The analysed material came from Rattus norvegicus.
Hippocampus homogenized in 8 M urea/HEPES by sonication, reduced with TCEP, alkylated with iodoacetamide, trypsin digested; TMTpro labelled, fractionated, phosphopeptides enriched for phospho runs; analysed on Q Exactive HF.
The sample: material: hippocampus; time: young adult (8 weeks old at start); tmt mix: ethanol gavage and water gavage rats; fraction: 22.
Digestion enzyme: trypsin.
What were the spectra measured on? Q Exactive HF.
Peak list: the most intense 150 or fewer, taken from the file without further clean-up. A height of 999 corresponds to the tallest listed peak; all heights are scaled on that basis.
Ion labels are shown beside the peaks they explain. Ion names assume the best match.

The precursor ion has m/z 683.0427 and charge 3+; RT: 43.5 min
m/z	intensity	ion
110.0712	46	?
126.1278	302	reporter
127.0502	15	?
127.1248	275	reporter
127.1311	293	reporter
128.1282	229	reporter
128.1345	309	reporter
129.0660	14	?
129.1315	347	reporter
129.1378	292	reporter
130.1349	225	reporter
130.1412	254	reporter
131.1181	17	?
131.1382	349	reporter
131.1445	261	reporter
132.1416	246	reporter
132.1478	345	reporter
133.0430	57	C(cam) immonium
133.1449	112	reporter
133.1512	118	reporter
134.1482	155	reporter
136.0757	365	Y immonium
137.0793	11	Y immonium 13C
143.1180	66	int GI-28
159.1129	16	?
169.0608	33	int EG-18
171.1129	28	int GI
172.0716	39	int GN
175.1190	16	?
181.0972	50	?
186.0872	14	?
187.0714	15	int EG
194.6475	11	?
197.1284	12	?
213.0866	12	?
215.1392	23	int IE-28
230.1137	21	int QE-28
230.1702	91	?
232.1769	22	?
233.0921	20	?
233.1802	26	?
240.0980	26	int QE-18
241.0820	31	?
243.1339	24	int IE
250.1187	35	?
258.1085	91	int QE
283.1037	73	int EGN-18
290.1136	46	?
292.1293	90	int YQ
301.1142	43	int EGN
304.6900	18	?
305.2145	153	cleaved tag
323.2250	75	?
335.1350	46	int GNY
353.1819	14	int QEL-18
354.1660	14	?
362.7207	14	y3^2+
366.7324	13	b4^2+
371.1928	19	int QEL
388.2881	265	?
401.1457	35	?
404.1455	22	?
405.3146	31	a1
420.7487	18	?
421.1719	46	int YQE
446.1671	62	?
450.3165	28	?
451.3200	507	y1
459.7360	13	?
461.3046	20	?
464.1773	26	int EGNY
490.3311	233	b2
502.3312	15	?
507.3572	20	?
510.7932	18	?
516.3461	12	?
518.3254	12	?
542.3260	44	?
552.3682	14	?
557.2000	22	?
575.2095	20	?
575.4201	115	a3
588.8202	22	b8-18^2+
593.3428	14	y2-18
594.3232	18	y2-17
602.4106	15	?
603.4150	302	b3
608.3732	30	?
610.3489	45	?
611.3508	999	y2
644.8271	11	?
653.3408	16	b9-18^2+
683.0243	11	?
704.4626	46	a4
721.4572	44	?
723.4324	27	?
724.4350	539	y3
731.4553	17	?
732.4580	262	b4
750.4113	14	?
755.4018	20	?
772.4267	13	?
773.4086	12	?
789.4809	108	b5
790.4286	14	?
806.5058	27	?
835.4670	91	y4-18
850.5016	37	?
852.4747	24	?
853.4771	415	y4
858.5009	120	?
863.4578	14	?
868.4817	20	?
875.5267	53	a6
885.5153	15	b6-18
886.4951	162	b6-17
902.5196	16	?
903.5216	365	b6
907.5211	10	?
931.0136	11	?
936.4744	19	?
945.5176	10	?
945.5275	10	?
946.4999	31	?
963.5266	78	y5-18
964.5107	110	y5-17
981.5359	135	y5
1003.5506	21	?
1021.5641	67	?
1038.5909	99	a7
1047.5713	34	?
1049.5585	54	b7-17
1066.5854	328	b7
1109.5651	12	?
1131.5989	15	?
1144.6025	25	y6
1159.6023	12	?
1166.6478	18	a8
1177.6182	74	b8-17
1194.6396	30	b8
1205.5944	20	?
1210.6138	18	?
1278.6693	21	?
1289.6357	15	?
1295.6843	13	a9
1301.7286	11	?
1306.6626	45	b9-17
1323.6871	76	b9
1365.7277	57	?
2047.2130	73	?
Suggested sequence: K(+304.21)GIEGNYQELC(+57.02)K(+304.21) 80%; alternatively (+304.21)-KGIEGNYQELC(+57.02)K(+304.21) 20%
These differ only in where the modification sits.
Protein match: Long-chain-fatty-acid--CoA ligase 6 (Acsl6, P33124)
Location: 615-626
Organism: Rattus norvegicus